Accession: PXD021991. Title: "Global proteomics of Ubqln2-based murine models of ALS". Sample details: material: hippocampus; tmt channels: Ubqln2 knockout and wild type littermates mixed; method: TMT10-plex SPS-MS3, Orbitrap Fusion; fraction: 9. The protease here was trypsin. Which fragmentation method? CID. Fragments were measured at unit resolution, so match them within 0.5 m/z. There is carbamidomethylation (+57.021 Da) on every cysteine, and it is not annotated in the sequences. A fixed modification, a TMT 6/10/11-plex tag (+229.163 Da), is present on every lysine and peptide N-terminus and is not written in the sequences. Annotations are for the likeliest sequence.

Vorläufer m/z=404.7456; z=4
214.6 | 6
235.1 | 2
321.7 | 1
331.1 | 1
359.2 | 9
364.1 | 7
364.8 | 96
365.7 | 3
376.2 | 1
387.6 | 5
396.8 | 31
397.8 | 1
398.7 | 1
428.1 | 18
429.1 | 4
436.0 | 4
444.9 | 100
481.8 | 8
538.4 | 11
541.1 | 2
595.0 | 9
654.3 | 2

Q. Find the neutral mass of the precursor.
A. Evaluating 4 × (m/z − 1.00728) gives 1614.953 Da.

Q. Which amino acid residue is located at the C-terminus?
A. R = arginine.

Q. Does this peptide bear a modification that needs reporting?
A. No modification to report.

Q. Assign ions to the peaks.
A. 331.1: y(3) +GVR | 428.1: y(4) +P | 214.6: y(4)++ | 541.1: y(5) +L | 654.3: y(6) +L | 444.9: y(8)++ +PH | 364.8: b(4)++ | 481.8: b(6)++ +PH | 538.4: b(7)++ +L | 359.2: b(7)+++ | 595.0: b(8)++ +L

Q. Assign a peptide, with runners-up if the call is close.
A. INRDPHLLPGVR
Reliability: almost certain

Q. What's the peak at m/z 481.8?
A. The annotation at m/z 481.8 is b(6)++, which stands for the first 6 residues (INRDPH), charge 2+.

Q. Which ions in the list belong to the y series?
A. y3, y4, y5, y6 and y8.

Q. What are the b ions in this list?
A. b4, b6, b7 and b8.

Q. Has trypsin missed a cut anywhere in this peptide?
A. Number missed: 1, directly after R3.